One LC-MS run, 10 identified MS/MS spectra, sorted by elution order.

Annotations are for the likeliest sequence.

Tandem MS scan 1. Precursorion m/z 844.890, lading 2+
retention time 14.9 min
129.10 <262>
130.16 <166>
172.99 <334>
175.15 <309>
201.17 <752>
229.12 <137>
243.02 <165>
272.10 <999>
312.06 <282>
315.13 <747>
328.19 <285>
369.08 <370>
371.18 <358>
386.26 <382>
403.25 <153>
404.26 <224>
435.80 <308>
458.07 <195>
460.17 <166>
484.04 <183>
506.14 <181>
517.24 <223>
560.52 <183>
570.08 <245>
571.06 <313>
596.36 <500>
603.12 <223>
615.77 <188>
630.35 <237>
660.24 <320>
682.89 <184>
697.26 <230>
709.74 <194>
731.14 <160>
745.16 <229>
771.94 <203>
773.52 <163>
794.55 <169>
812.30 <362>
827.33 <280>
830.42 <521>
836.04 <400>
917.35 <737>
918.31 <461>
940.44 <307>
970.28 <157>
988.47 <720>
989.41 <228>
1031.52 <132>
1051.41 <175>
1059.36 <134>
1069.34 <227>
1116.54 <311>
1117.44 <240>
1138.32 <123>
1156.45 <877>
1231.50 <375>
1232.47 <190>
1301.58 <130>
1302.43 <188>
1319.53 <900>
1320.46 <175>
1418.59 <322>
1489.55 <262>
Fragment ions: 315.13: y3, 917.35: y10, 988.47: y11, 830.42: y9, 918.31: y10 M+1, 836.04: prec-H2O^2+, 386.26: y4, 1231.50: y14, 369.08: b4-H2O, 1116.54: y13, 312.06: b3-H2O, 129.10: y1-H2O, 1117.44: y13 M+1, 630.35: b7, 989.41: y11 M+1, 458.07: b5, 1232.47: y14 M+1, 1302.43: y15, 243.02: b2, 773.52: y8, 1059.36: y12
Call: (+42.01)-AESGADGAASGTTGQAPAK - very high

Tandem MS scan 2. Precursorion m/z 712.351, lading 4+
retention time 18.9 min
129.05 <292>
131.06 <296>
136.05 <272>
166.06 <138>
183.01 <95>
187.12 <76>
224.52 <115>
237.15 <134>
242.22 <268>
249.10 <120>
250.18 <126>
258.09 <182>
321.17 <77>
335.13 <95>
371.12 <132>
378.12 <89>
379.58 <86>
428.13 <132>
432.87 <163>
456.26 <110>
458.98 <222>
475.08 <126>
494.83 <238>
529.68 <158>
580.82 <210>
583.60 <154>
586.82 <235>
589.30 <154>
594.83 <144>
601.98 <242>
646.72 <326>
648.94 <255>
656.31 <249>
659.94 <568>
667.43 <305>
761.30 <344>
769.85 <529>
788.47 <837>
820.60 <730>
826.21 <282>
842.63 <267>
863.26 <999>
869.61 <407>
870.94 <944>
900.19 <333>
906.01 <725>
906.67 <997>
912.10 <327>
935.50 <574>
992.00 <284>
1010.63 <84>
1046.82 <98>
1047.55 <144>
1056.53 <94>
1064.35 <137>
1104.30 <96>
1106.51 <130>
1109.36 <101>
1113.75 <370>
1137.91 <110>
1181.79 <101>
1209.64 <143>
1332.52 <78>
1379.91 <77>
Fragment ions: 870.94: y14^2+, 788.47: y6, 820.60: y13^2+, 935.50: y15^2+, 769.85: y12^2+, 1113.75: y18^2+, 912.10: y22^3+, 992.00: y16^2+, 826.21: y20^3+, 136.05: Y immonium, 242.22: b2, 458.98: y7^2+, 432.87: b7^2+, 371.12: b3, 1106.51: b9, 456.26: a4, 321.17: y5-H2O^2+
Call: IQEIHDQLETTNSEYEKEKLNER - very high
Species: Xenopus laevis

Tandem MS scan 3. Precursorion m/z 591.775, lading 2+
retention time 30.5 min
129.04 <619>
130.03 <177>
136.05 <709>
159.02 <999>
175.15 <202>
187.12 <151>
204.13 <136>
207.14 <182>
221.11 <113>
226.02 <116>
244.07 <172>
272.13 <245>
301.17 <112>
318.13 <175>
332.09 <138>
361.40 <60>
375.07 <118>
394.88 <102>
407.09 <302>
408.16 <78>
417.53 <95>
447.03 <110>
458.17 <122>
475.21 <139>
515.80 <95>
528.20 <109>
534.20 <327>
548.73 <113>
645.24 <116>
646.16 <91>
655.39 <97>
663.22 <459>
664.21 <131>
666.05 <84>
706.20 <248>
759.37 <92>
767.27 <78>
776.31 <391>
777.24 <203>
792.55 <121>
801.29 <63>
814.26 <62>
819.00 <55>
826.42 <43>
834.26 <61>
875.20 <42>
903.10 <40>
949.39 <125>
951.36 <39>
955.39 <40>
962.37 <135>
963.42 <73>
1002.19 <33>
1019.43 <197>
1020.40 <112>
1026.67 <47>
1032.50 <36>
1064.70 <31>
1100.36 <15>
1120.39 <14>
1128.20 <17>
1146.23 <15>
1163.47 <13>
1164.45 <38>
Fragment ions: 159.02: W immonium, 129.04: y1-H2O, 663.22: y6, 776.31: y7, 534.20: y5, 407.09: b3, 777.24: y7 M+1, 1019.43: y9, 318.13: y3, 187.12: y2-NH3, 332.09: y6^2+, 204.13: y2, 962.37: y8, 664.21: y6 M+1, 645.24: y6-H2O, 221.11: b2, 1020.40: y9 M+1, 301.17: y3-NH3, 447.03: y4, 759.37: y7-NH3, 408.16: b3 M+1, 963.42: y8 M+1, 951.36: a8
Call: YGWIESENGK - very high

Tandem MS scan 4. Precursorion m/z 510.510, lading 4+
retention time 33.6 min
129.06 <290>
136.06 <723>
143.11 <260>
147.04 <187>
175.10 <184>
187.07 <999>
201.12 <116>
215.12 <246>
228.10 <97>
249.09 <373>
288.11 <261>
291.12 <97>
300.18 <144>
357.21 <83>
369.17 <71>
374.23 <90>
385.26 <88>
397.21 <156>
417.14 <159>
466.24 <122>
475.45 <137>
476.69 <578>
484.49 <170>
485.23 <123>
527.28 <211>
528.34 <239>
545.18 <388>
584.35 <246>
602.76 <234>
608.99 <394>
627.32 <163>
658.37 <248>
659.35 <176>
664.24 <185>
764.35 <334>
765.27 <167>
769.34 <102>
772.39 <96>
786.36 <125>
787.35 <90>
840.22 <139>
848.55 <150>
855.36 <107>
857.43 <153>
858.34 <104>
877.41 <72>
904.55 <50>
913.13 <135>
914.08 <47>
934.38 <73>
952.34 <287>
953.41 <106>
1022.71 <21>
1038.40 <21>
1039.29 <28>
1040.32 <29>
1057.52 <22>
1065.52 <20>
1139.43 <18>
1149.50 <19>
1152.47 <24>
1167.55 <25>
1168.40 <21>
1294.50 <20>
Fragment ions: 187.07: a2, 608.99: y15^3+, 545.18: y4, 288.11: y2, 658.37: y5, 215.12: b2, 528.34: y4-NH3, 527.28: b9^2+ or y4-H2O, 175.10: y1, 627.32: b11^2+, 417.14: y3, 857.43: y7, 848.55: y14^2+, 913.13: y15^2+, 786.36: y6, 858.34: y7 M+1, 769.34: y6-NH3
Call: TLEDEARTHEAQIQEIR - very high
Species: Xenopus laevis

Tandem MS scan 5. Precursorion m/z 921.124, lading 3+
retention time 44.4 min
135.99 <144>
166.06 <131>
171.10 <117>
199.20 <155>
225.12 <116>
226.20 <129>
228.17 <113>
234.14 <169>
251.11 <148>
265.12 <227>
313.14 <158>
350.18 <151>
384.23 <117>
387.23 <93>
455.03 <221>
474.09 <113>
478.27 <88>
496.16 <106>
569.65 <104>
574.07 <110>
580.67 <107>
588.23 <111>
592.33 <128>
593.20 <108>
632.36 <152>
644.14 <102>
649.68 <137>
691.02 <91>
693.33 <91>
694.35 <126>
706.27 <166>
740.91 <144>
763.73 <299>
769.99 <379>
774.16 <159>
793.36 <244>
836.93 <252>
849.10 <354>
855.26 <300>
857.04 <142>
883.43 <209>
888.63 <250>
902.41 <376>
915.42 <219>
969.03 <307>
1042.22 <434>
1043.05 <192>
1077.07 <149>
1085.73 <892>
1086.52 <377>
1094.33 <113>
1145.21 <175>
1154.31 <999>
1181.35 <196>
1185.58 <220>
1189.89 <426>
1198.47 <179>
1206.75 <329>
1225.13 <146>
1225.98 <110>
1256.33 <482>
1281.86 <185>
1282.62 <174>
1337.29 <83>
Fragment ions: 1154.31: y20^2+, 1085.73: y19^2+, 1042.22: y18^2+, 1189.89: y21^2+, 769.99: y20^3+, 855.26: y23^3+, 265.12: y4^2+, 1185.58: y10, 915.42: prec-H2O^3+, 1145.21: y20-H2O^2+, 313.14: b3, 199.20: b2, 1225.13: y22^2+, 135.99: Y immonium, 592.33: b6, 171.10: a2, 384.23: b4, 644.14: y5, 387.23: y6^2+
Call: VVNAAHSFYNGTTTLPISDEDRTPR - very high

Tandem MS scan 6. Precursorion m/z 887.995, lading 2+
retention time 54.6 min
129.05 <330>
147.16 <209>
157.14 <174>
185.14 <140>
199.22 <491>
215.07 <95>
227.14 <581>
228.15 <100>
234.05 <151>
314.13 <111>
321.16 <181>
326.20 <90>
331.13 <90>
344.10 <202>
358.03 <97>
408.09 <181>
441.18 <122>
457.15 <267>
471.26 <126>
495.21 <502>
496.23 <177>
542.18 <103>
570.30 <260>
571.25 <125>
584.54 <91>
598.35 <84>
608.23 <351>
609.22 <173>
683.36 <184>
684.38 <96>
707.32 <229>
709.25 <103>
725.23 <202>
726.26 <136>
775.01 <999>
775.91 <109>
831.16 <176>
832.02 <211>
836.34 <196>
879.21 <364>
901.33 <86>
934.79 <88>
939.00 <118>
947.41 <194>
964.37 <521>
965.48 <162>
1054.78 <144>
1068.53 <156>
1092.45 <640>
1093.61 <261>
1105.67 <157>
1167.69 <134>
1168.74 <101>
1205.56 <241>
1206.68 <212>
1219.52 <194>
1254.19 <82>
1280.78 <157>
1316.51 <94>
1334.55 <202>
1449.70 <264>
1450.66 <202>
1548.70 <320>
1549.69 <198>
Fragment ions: 775.01: y14^2+, 1092.45: y10, 227.14: b2, 964.37: y9, 495.21: y5, 199.22: a2, 879.21: prec-H2O^2+, 608.23: y6, 129.05: y1-H2O, 1548.70: y14, 1449.70: y13, 1093.61: y10 M+1, 570.30: b5, 1205.56: y11, 707.32: y7, 1206.68: y11 M+1, 147.16: y1, 725.23: y13^2+, 1334.55: y12, 1450.66: y13 M+1, 1549.69: y14 M+1, 836.34: y8, 947.41: y9-NH3, 683.36: b6, 408.09: y4, 321.16: y3, 496.23: y5 M+1, 609.22: y6 M+1, 965.48: y9 M+1, 1280.78: b11, 1068.53: b9, 234.05: y2, 1167.69: b10, 571.25: b5 M+1, 441.18: b4, 542.18: a5, 1168.74: b10 M+1, 684.38: b6 M+1, 326.20: b3
Call: IIVDELKQEVISSSSK - very high

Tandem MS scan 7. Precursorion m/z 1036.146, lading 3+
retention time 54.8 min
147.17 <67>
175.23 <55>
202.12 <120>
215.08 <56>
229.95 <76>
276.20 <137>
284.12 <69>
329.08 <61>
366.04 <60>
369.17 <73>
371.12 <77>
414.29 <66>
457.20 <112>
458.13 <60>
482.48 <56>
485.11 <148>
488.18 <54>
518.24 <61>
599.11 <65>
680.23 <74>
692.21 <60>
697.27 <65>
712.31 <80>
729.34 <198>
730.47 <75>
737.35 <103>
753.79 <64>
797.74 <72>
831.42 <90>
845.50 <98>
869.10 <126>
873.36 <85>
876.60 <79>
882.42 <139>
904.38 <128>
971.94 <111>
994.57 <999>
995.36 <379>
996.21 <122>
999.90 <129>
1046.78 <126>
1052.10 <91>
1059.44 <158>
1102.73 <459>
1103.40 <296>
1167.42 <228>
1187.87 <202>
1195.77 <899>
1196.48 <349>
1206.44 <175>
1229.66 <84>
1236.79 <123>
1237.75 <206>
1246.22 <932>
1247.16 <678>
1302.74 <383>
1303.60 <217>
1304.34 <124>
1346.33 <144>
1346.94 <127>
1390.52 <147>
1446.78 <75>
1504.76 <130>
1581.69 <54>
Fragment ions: 994.57: y17^2+, 1246.22: y22^2+, 1195.77: y21^2+, 1102.73: y19^2+, 1302.74: y23^2+, 1167.42: y20^2+, 729.34: y6, 1206.44: y10, 1059.44: y9, 485.11: b5-H2O, 1346.33: y24^2+, 276.20: y2, 869.10: y23^3+, 831.42: y14^2+, 873.36: y15-NH3^2+ or y15-H2O^2+, 712.31: y6-NH3, 730.47: y6 M+1, 1446.78: y26^2+, 599.11: b6-NH3, 518.24: y4, 329.08: b3, 215.08: b2, 175.23: y1
Call: VDNSSLTGESEPQTRSPDFTNDNPLETR - very high

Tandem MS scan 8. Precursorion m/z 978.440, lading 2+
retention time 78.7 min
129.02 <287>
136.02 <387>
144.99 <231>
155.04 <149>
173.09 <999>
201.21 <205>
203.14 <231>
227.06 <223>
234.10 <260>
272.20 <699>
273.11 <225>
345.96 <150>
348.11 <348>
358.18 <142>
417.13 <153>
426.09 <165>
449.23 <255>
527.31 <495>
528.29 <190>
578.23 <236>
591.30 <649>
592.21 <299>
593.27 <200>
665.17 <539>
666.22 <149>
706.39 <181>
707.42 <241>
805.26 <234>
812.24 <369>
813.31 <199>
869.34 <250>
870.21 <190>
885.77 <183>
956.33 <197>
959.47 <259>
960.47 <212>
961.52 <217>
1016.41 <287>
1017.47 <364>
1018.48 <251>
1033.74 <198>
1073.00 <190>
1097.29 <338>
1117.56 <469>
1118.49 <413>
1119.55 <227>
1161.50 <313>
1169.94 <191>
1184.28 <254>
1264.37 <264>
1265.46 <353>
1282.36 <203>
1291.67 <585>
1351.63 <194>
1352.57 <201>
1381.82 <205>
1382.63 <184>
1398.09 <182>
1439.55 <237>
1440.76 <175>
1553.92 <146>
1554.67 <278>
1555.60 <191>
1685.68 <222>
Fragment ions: 173.09: b2, 272.20: b3, 1291.67: b12, 665.17: y7, 1117.56: y11, 1118.49: y11 M+1, 812.24: y8, 348.11: y4, 129.02: y1-H2O, 1264.37: y12, 959.47: y9, 449.23: y5, 578.23: y6, 144.99: a2, 1352.57: y13 M+1, 813.31: y8 M+1, 1351.63: y13, 155.04: b2-H2O, 666.22: y7 M+1, 1553.92: y15
Call: TAVMDSSFGTFFSETGSGK - very high

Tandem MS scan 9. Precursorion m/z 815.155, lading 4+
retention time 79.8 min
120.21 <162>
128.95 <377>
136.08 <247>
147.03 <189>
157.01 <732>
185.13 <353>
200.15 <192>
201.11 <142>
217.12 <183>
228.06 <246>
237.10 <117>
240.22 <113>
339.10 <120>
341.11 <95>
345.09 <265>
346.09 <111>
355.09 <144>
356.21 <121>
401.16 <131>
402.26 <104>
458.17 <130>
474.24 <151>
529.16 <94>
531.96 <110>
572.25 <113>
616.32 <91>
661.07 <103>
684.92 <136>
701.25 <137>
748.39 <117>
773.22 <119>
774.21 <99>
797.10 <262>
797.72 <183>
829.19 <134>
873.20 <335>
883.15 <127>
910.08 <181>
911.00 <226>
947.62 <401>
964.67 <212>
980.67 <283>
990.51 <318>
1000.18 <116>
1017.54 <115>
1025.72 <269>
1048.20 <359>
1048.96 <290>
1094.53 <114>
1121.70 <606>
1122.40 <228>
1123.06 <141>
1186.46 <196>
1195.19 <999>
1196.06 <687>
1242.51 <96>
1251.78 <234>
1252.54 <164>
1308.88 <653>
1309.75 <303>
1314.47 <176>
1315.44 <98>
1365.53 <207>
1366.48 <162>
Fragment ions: 1195.19: y21^2+, 157.01: a2, 1308.88: y23^2+, 1121.70: y20^2+, 128.95: y1-H2O, 1048.20: y19^2+, 185.13: b2, 873.20: y23^3+, 990.51: y18^2+, 136.08: Y immonium, 1251.78: y22^2+, 1365.53: y24^2+, 200.15: y2-H2O, 147.03: y1, 120.21: F immonium, 474.24: y5, 401.16: b4, 773.22: y8, 748.39: y20^3+, 529.16: b5
Call: ALSEQINIFFDYSGRDLEEKEGEIQAGAK - very high

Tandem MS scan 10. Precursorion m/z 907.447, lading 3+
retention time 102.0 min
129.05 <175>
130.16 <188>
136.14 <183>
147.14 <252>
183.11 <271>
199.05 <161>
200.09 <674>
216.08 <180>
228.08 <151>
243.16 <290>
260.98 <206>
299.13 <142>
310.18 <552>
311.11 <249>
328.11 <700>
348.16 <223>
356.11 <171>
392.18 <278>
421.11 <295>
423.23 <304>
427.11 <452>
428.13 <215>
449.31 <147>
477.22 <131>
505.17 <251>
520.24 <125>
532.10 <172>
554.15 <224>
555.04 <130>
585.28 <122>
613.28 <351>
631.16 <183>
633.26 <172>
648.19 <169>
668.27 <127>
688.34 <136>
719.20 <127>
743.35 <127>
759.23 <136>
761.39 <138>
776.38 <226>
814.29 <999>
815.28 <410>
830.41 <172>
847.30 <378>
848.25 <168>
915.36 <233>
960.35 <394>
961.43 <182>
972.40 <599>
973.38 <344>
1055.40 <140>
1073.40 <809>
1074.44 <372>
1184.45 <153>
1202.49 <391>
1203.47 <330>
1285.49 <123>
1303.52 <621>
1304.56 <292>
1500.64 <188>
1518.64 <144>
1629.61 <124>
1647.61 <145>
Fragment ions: 814.29: y6, 1073.40: y9, 328.11: b3, 200.09: b2, 1303.52: y11, 972.40: y8, 310.18: y2, 427.11: b4, 815.28: y6 M+1, 960.35: b8, 1202.49: y10 or b10, 847.30: b7, 1074.44: y9 M+1, 613.28: b5, 973.38: y8 M+1, 423.23: y3, 1304.56: y11 M+1, 147.14: y1, 915.36: y7, 776.38: b6, 554.15: y4, 1500.64: b13-H2O or y13-H2O, 961.43: b8 M+1, 129.05: y1-H2O, 848.25: b7 M+1, 1184.45: y10-H2O or b10-H2O, 1647.61: y14 or b14, 1518.64: y13 or b13, 1055.40: y9-H2O or b9-H2O, 759.23: b6-NH3, 1629.61: y14-H2O or b14-H2O, 1285.49: y11-H2O
Call: AQQVWYAIIESQTETGTPYMLYK - very high

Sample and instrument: Source species: Xenopus laevis. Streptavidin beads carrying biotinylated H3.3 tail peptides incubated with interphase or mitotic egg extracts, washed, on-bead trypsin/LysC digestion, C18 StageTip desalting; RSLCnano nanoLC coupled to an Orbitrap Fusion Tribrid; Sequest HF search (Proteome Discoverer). Conditions of this sample: material: egg extract; extract: biotinylated H3.3 N-terminal tail peptide pull-down, streptavidin beads. The sample was digested using trypsin. MS2 fragmentation method: HCD. Fragment tolerance: 0.5 m/z.